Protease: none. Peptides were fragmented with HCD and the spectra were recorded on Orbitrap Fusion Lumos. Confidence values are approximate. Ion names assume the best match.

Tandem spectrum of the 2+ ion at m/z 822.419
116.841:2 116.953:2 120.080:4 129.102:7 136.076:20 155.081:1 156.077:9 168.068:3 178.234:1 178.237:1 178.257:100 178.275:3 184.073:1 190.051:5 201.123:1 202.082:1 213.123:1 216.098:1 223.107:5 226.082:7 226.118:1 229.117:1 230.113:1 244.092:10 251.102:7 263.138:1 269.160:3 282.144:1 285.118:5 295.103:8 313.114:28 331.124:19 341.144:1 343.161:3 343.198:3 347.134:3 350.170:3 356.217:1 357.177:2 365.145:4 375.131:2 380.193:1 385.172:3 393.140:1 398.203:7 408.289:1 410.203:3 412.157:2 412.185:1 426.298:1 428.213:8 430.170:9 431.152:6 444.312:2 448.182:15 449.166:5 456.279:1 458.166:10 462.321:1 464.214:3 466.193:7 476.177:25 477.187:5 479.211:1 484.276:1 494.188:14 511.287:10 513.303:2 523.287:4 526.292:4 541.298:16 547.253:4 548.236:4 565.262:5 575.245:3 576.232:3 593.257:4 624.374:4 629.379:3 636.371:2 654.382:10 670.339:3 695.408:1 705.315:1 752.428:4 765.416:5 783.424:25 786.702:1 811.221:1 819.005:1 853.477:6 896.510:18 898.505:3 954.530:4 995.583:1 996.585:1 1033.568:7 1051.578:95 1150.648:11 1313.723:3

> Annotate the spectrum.
156.077 → y1 +H
269.160 → y2 +I
398.203 → y3 +E
511.287 → y4 +I
624.374 → y5 +I
695.408 → y6 +A
752.428 → y7 +G
853.477 → y8 +T
954.530 → y9 +T
1051.578 → y10 +P
526.292 → y10²⁺
1150.648 → y11 +V
244.092 → b2 +EN
331.124 → b3 +S
494.188 → b4 +Y
593.257 → b5 +V
380.193 → y3-H2O
1033.568 → y10-H2O
226.082 → b2-H2O
313.114 → b3-H2O
476.177 → b4-H2O
575.245 → b5-H2O
576.232 → b5-NH3
216.098 → a2
466.193 → a4
565.262 → a5
184.073 → internal NS-H2O
202.082 → internal NS
223.107 → internal SY-CO
230.113 → internal TGA
251.102 → internal SY
263.138 → internal YV
343.198 → internal TGAI
347.134 → internal NSY-H2O
350.170 → internal SYV
356.217 → internal IIE
357.177 → internal PTTG
365.145 → internal NSY
428.213 → internal PTTGA
464.214 → internal NSYV
541.298 → internal PTTGAI
136.076 → Y immonium

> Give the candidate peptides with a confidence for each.
* ENSYVPTTGAIIEIH (99%)